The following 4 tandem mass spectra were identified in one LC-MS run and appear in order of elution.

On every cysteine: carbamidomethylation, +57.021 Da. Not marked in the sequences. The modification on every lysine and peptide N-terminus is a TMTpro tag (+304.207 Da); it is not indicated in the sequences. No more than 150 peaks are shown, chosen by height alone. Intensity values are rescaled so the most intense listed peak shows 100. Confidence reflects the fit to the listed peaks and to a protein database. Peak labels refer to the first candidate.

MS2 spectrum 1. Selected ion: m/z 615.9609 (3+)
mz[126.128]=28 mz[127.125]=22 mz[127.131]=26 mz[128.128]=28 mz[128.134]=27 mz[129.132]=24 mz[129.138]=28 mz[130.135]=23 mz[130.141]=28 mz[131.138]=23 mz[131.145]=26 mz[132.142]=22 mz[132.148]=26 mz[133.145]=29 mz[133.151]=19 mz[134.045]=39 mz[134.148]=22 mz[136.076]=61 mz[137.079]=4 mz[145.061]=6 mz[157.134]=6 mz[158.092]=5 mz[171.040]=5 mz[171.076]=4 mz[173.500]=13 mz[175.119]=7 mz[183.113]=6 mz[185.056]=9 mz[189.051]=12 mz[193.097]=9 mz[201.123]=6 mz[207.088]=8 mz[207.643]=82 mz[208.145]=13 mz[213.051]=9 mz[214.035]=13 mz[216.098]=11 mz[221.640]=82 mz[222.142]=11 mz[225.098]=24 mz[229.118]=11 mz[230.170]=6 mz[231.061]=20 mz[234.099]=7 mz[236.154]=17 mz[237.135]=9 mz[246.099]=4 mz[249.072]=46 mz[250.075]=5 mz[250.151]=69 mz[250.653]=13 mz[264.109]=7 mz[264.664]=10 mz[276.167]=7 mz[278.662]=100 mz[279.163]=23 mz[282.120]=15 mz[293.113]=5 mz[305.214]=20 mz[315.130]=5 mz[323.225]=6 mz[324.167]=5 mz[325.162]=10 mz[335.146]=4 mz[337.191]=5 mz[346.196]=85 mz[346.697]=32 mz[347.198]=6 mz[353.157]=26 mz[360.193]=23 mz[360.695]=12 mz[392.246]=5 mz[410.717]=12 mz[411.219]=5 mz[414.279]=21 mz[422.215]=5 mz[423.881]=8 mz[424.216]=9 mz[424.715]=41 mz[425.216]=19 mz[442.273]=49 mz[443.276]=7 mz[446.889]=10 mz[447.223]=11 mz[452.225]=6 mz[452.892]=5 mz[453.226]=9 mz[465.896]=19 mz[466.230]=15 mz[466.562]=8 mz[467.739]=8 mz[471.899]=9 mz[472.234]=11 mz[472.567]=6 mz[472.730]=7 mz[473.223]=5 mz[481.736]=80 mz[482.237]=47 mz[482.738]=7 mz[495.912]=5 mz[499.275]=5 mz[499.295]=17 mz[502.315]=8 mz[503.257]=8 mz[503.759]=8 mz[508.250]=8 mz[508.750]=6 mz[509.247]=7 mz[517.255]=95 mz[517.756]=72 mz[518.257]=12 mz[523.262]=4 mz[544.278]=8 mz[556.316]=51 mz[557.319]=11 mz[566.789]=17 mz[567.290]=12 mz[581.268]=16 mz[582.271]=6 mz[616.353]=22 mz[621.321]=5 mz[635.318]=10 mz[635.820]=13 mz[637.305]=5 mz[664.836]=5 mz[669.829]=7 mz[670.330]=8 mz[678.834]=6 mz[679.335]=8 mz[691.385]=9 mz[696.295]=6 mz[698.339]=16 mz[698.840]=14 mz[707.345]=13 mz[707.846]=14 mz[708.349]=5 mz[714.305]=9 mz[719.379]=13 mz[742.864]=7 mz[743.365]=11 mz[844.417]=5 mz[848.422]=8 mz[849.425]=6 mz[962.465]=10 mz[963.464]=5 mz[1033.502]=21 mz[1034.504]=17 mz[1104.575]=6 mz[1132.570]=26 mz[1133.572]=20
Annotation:
y2 +DD: 249.072
y7: 714.305
b1 +H: 442.273
b1²⁺: 221.640
b2 +G: 499.295
b2²⁺: 250.151
b3 +G: 556.316
b3²⁺: 278.662
b4 +Y: 719.379
b4²⁺: 360.193
b5 +E: 848.422
b5²⁺: 424.715
b6 +N: 962.465
b6²⁺: 481.736
b7 +A: 1033.502
b7²⁺: 517.255
b8 +V: 1132.570
b8²⁺: 566.789
b9²⁺ +H: 635.318
b10²⁺ +S: 678.834
b11²⁺ +G: 707.345
b12²⁺ +A: 742.864
y2-H2O: 231.061
y7-H2O: 696.295
b6-NH3²⁺: 473.223
b7-H2O²⁺: 508.250
b10-H2O²⁺: 669.829
b11-H2O²⁺: 698.339
a1: 414.279
a4: 691.385
a8: 1104.575
internal-SG: 145.061
internal-LD-CO: 201.123
internal-HS-H2O: 207.088
internal-SGA: 216.098
internal-HS: 225.098
internal-LD: 229.118
internal-VH: 237.135
internal-HSG-H2O: 264.109
internal-HSG: 282.120
internal-YE: 293.113
internal-ENA: 315.130
internal-VHS: 324.167
internal-HSGA: 353.157
internal-NAVH: 422.215
immonium Y: 136.076
cleaved tag: 305.214
tag reporter: 126.128
tag reporter: 127.125
tag reporter: 127.131
tag reporter: 128.128
tag reporter: 128.134
tag reporter: 129.132
tag reporter: 129.138
tag reporter: 130.135
tag reporter: 130.141
tag reporter: 131.138
tag reporter: 131.145
tag reporter: 132.142
tag reporter: 132.148
tag reporter: 133.145
tag reporter: 133.151
tag reporter: 134.148
immonium Y iso1: 137.079
b1²⁺ iso1: 222.142
y2 iso1: 250.075
b2²⁺ iso1: 250.653
b3²⁺ iso1: 279.163
b4²⁺ iso1: 360.695
b5²⁺ iso1: 425.216
b1 iso1: 443.276
b6²⁺ iso1: 482.237
b6²⁺ iso2: 482.738
b7-H2O²⁺ iso1: 508.750
b7²⁺ iso1: 517.756
b7²⁺ iso2: 518.257
b3 iso1: 557.319
b8²⁺ iso1: 567.290
b9²⁺ iso1: 635.820
b10-H2O²⁺ iso1: 670.330
b10²⁺ iso1: 679.335
b11-H2O²⁺ iso1: 698.840
b11²⁺ iso1: 707.846
b11²⁺ iso2: 708.349
b12²⁺ iso1: 743.365
b5 iso1: 849.425
b6 iso1: 963.464
b7 iso1: 1034.504
b8 iso1: 1133.572
Leading candidate: HGGYENAVHSGALDD [99%]
PTMs: only the fixed ones | Bond coverage: 13 of 14 | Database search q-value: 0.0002

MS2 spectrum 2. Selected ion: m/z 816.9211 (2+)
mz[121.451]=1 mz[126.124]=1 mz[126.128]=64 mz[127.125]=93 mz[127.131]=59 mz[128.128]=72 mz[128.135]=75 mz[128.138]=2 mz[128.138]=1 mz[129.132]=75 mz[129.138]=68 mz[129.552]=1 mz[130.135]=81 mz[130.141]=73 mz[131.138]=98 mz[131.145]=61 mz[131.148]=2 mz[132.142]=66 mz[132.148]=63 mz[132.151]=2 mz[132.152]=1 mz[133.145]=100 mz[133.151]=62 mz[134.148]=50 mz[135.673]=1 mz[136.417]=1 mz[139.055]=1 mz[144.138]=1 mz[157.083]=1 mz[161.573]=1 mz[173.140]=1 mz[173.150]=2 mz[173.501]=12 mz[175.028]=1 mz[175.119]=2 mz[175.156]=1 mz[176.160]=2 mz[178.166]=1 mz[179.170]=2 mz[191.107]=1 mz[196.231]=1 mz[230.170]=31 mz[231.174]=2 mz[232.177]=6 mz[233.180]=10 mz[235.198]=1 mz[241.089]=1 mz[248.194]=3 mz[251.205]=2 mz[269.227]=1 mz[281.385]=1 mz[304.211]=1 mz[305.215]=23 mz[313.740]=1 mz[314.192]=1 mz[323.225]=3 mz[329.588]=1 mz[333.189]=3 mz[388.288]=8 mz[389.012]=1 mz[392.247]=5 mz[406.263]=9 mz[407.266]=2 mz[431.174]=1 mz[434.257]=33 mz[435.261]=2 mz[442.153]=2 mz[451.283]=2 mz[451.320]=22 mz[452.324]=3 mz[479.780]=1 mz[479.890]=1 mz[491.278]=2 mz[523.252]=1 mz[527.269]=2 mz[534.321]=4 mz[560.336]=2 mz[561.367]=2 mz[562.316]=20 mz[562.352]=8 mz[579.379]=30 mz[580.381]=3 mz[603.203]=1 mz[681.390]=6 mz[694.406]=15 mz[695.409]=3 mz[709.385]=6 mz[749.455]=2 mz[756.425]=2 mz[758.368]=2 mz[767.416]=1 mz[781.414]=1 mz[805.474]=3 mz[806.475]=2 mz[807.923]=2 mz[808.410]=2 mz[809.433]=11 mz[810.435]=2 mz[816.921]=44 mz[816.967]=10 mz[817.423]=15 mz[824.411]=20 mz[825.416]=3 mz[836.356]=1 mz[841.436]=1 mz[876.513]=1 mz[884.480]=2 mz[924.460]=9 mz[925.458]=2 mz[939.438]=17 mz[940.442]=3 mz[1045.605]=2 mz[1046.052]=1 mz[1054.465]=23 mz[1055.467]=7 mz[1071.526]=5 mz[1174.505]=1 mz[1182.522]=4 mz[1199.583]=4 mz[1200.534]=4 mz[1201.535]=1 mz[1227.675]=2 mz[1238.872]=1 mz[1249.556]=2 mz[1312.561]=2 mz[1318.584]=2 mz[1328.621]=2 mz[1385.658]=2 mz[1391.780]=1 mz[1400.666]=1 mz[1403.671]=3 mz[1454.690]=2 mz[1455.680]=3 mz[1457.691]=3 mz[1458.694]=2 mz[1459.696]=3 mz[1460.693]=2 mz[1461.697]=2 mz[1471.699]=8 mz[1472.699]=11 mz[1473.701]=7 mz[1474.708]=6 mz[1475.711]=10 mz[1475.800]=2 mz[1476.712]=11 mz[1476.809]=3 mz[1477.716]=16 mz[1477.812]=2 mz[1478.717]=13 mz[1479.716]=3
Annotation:
y1 +K: 451.320
y2 +Q: 579.379
y3 +D: 694.406
y4 +D: 809.433
y5 +D: 924.460
y6 +F: 1071.526
y7 +Q: 1199.583
b1 +E: 434.257
b2 +Q: 562.316
b3 +F: 709.385
b4 +D: 824.411
b5 +D: 939.438
b6 +D: 1054.465
b7 +Q: 1182.522
y2-H2O: 561.367
y2-NH3: 562.352
a1: 406.263
a2: 534.321
a3: 681.390
parent-H2O²⁺: 807.923
parent-NH3²⁺: 808.410
parent²⁺: 816.921
cleaved tag: 305.215
tag reporter: 126.124
tag reporter: 126.128
tag reporter: 127.125
tag reporter: 127.131
tag reporter: 128.128
tag reporter: 128.135
tag reporter: 128.138
tag reporter: 128.138
tag reporter: 129.132
tag reporter: 129.138
tag reporter: 130.135
tag reporter: 130.141
tag reporter: 131.138
tag reporter: 131.145
tag reporter: 131.148
tag reporter: 132.142
tag reporter: 132.148
tag reporter: 132.151
tag reporter: 132.152
tag reporter: 133.145
tag reporter: 133.151
tag reporter: 134.148
a1 iso1: 407.266
b1 iso1: 435.261
y1 iso1: 452.324
y2 iso1: 580.381
y3 iso1: 695.409
y4 iso1: 810.435
parent²⁺ iso1: 817.423
b4 iso1: 825.416
y5 iso1: 925.458
b5 iso1: 940.442
b6 iso1: 1055.467
Leading candidate: EQFDDDQK [99%]
PTMs: only the fixed ones | Bond coverage: 7 of 7 | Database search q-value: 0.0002

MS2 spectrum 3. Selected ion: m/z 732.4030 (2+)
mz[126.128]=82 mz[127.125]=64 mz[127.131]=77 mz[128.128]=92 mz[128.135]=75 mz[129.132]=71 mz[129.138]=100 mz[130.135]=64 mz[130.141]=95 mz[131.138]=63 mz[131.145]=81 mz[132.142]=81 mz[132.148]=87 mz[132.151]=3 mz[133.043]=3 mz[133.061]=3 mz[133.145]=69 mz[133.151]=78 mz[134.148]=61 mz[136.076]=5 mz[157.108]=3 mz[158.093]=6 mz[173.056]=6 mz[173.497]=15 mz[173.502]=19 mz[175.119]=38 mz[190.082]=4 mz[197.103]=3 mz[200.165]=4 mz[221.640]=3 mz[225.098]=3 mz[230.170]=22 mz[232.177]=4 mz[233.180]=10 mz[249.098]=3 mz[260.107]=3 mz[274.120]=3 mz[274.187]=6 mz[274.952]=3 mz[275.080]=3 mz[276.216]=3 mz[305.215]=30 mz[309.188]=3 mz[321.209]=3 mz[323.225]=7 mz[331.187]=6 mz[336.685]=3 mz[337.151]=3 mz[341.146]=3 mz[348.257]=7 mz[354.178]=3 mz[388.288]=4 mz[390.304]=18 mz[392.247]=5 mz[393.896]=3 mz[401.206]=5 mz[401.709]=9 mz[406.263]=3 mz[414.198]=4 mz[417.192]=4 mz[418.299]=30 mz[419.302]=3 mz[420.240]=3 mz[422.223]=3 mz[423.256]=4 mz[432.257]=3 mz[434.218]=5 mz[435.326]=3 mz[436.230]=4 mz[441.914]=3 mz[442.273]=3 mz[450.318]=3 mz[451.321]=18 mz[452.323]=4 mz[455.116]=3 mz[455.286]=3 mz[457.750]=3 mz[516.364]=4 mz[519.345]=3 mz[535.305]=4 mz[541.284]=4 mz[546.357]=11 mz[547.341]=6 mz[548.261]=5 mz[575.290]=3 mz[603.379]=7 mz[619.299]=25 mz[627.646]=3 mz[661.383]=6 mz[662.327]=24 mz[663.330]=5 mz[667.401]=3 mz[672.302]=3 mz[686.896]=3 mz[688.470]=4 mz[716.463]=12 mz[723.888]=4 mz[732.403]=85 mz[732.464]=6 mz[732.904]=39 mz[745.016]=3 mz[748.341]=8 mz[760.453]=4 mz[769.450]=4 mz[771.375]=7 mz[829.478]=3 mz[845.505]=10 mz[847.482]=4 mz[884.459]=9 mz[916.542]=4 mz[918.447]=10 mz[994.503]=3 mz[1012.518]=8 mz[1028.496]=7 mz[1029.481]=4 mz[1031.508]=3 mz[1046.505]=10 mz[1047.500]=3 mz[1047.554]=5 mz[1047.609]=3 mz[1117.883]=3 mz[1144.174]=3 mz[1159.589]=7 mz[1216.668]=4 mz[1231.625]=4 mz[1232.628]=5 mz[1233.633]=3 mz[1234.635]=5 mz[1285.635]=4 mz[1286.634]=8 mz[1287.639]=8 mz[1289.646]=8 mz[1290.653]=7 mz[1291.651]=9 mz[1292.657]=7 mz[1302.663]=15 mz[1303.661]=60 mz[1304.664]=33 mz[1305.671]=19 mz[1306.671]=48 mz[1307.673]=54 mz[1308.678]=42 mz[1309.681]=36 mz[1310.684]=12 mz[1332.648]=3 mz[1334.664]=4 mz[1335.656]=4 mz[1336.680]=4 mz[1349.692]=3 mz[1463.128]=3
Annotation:
y1 +R: 175.119
y2 +V: 274.187
y3 +C: 434.218
y4 +N: 548.261
y5 +A: 619.299
y6 +E: 748.341
y8 +GL: 918.447
y9 +Q: 1046.505
b1 +L: 418.299
b2 +Q: 546.357
b3 +G: 603.379
b4 +L: 716.463
b5 +E: 845.505
b6 +A: 916.542
y1-H2O: 157.108
y1-NH3: 158.093
y3-NH3: 417.192
y9-H2O: 1028.496
y9-NH3: 1029.481
a1: 390.304
a4: 688.470
parent-NH3²⁺: 723.888
parent²⁺: 732.403
immonium C(cam): 133.043
cleaved tag: 305.215
tag reporter: 126.128
tag reporter: 127.125
tag reporter: 127.131
tag reporter: 128.128
tag reporter: 128.135
tag reporter: 129.132
tag reporter: 129.138
tag reporter: 130.135
tag reporter: 130.141
tag reporter: 131.138
tag reporter: 131.145
tag reporter: 132.142
tag reporter: 132.148
tag reporter: 132.151
tag reporter: 133.145
tag reporter: 133.151
tag reporter: 134.148
b1 iso1: 419.302
parent²⁺ iso1: 732.904
y9 iso1: 1047.500
Leading candidate: LQGLEANCVR [99%]
PTMs: only the fixed ones | Bond coverage: 9 of 9 | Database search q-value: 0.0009

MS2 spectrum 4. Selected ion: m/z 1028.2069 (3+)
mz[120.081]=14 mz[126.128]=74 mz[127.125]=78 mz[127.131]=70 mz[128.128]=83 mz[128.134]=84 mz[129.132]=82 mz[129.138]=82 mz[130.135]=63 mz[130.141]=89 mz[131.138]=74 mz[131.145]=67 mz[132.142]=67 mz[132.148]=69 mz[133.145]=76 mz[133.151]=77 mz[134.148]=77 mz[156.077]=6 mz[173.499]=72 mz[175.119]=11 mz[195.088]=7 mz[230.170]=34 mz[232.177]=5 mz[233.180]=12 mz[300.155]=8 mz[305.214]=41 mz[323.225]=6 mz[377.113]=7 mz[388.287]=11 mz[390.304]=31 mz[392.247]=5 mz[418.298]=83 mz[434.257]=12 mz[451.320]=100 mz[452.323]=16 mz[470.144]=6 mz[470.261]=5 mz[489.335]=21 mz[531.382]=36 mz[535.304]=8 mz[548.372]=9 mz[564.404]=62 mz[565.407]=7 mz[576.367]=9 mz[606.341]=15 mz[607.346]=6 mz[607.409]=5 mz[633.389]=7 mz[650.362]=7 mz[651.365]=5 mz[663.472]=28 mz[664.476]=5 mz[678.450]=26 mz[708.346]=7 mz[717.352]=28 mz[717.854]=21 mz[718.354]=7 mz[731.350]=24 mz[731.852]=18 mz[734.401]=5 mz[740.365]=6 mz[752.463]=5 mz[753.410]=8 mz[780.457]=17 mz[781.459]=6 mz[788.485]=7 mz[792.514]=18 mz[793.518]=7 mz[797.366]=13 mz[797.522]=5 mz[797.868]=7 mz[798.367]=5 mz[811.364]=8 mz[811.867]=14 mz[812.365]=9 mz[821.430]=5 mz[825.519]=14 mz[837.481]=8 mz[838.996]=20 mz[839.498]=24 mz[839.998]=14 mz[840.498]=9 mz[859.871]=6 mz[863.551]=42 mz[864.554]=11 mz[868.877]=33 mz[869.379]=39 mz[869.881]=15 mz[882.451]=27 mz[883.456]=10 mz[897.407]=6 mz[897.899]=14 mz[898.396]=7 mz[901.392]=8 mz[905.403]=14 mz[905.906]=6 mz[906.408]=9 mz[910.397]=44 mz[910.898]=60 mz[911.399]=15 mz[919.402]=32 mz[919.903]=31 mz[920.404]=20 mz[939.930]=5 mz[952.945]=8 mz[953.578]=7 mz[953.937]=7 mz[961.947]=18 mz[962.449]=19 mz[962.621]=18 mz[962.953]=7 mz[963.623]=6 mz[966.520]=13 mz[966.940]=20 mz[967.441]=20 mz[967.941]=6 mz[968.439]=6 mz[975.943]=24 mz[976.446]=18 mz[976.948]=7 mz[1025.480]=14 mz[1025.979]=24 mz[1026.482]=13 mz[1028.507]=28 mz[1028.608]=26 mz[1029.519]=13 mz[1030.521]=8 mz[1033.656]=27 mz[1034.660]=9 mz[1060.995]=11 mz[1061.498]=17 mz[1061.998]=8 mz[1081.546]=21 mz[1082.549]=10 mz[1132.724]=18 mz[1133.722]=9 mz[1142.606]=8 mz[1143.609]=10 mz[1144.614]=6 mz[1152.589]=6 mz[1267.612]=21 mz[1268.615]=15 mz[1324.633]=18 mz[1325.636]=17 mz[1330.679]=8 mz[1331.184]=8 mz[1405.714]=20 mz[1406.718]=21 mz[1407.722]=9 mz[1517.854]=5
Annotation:
y1 +K: 451.320
y2 +I: 564.404
y3 +V: 663.472
y4 +E: 792.514
y5 +A: 863.551
y6 +V: 962.621
y7 +A: 1033.656
y8 +V: 1132.724
b1 +L: 418.298
b2 +A: 489.335
b3 +S: 576.367
b4 +G: 633.389
b5 +F: 780.457
b6 +G: 837.481
b7 +E: 966.520
b8 +D: 1081.546
b9 +A: 1152.589
b10 +D: 1267.612
b11 +G: 1324.633
b12²⁺ +H: 731.350
b13²⁺ +C: 811.364
b14²⁺ +D: 868.877
b15²⁺ +T: 919.402
b16²⁺ +I: 975.943
b17²⁺ +V: 1025.480
b18²⁺ +A: 1060.995
b14-H2O²⁺: 859.871
b15-H2O²⁺: 910.397
b16-H2O²⁺: 966.940
a1: 390.304
a3: 548.372
a5: 752.463
internal-GH: 195.088
internal-VAE: 300.155
internal-CDT: 377.113
internal-DGHC: 470.144
immonium F: 120.081
cleaved tag: 305.214
tag reporter: 126.128
tag reporter: 127.125
tag reporter: 127.131
tag reporter: 128.128
tag reporter: 128.134
tag reporter: 129.132
tag reporter: 129.138
tag reporter: 130.135
tag reporter: 130.141
tag reporter: 131.138
tag reporter: 131.145
tag reporter: 132.142
tag reporter: 132.148
tag reporter: 133.145
tag reporter: 133.151
tag reporter: 134.148
y1 iso1: 452.323
y2 iso1: 565.407
y3 iso1: 664.476
b12²⁺ iso1: 731.852
b5 iso1: 781.459
y4 iso1: 793.518
b13²⁺ iso1: 811.867
b13²⁺ iso2: 812.365
y5 iso1: 864.554
b14²⁺ iso1: 869.379
b14²⁺ iso2: 869.881
b15-H2O²⁺ iso1: 910.898
b15-H2O²⁺ iso2: 911.399
b15²⁺ iso1: 919.903
b15²⁺ iso2: 920.404
y6 iso1: 963.623
b16-H2O²⁺ iso1: 967.441
b16-H2O²⁺ iso2: 967.941
b16-H2O²⁺ iso3: 968.439
b16²⁺ iso1: 976.446
b16²⁺ iso2: 976.948
b17²⁺ iso1: 1025.979
b17²⁺ iso2: 1026.482
y7 iso1: 1034.660
b18²⁺ iso1: 1061.498
b18²⁺ iso2: 1061.998
b8 iso1: 1082.549
y8 iso1: 1133.722
b10 iso1: 1268.615
b11 iso1: 1325.636
Leading candidate: LASGFGEDADGHCDTIVAVAEVIK [99%]
PTMs: only the fixed ones | Bond coverage: 23 of 23 | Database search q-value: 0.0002

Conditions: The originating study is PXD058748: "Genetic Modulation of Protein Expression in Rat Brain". organism=Rattus norvegicus. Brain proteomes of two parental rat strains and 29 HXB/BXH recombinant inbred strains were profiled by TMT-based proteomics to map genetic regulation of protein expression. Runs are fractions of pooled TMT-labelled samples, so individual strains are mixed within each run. Sample details: material: whole brain. The proteins had been digested by trypsin. Peptides were fragmented with HCD and the spectra were recorded on Orbitrap Fusion.